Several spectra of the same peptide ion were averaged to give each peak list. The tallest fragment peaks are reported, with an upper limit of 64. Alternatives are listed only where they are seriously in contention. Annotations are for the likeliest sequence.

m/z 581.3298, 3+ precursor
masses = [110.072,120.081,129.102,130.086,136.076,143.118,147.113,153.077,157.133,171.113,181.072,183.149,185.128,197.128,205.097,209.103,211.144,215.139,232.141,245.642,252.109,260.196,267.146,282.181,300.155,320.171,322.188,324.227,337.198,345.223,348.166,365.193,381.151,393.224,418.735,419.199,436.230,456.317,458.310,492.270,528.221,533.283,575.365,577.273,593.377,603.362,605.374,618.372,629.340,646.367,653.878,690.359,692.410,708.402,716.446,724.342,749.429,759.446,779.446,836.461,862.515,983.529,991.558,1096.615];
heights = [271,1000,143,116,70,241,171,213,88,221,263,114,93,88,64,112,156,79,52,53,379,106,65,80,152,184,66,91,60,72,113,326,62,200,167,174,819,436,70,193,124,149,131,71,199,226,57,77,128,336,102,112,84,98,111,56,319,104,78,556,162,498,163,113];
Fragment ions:
110.072,H immonium
120.081,F immonium
129.102,y1-H2O
130.086,y1-NH3
147.113,y1
153.077,a1
157.133,AI-CO internal
181.072,b1
183.149,PL-CO internal
185.128,AI internal
197.128,PV internal
205.097,FG internal
211.144,PL internal
252.109,b2
260.196,y2
267.146,b5++
282.181,IAP internal
324.227,PLL internal
337.198,a3
365.193,b3
381.151,GADH internal
418.735,y8++
436.230,b4
456.317,y4
492.270,y9++
533.283,b5
593.377,y5
618.372,a6
646.367,b6
653.878,y12++
708.402,y6
759.446,b7
779.446,y7
836.461,y8
983.529,y9
1096.615,y10
Ranked matches:
1. [Carbamyl]-HAIAPLLFGADHPVLK (firm, 99%)
Mods: carbamylation on the N-terminus
Molecular formula: C82H128N22O20
Intensity explained: 69%
From protein: Aromatic-amino-acid aminotransferase (tyrB, P04693)
Protein's organism: Escherichia coli
Stretches of unproven order: P13-V14

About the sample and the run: The sample was prepared from Escherichia coli. Fragmented using HCD.